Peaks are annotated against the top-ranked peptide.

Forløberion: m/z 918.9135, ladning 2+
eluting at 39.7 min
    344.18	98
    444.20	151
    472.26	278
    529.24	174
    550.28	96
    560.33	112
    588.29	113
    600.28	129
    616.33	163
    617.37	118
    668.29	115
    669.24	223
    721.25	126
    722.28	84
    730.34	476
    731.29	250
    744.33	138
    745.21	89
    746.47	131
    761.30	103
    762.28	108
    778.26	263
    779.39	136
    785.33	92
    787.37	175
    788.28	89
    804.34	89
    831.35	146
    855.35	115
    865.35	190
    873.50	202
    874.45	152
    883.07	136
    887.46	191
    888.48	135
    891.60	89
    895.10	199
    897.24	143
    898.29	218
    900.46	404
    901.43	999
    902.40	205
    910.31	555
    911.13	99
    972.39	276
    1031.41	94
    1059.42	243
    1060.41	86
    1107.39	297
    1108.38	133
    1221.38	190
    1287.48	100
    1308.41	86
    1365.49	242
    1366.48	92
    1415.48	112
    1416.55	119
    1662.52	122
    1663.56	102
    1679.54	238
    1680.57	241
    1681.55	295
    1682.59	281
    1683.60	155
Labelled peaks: [(550.28, "y4"), (721.25, "y6"), (778.26, "y7"), (865.35, "y8"), (1107.39, "y11"), (1221.38, "y12"), (1308.41, "y13"), (1365.49, "y14"), (344.18, "b2"), (472.26, "b3"), (529.24, "b4"), (616.33, "b5"), (730.34, "b6"), (787.37, "b7"), (972.39, "b9"), (1059.42, "b10"), (1287.48, "b13"), (1415.48, "b14"), (1662.52, "b16"), (898.29, "b8-NH3"), (444.20, "a3"), (588.29, "a5"), (1031.41, "a10"), (910.31, "precursor-H2O^2"), (731.29, "b6 M+1"), (779.39, "y7 M+1"), (788.28, "b7 M+1"), (1060.41, "b10 M+1"), (1108.38, "y11 M+1"), (1366.48, "y14 M+1"), (1416.55, "b14 M+1"), (1663.56, "b16 M+1")]
Call: (tmt)-GGQGSNGQGSGGNQC(cam)SR
Match probability: 0.99
Mods: a TMT 6/10/11-plex tag on the N-terminus and carbamidomethylation on C15 | Elemental formula: C65[13C]4H114N27[15N]O29S | Calculated mass: 1835.8132 Da | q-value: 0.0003 | Protein match: Insulin receptor substrate 4 (IRS4, O14654) | Residues: 531-547

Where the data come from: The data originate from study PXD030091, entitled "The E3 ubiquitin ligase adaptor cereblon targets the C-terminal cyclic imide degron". Species in the dataset: Homo sapiens and Bos taurus. Experimental condition: strain: HEK293T; material: cells. enzyme=trypsin. Peptides were fragmented with CID and the spectra were recorded on Orbitrap Fusion Lumos. Low-resolution MS/MS; allow 0.5 m/z on fragment masses.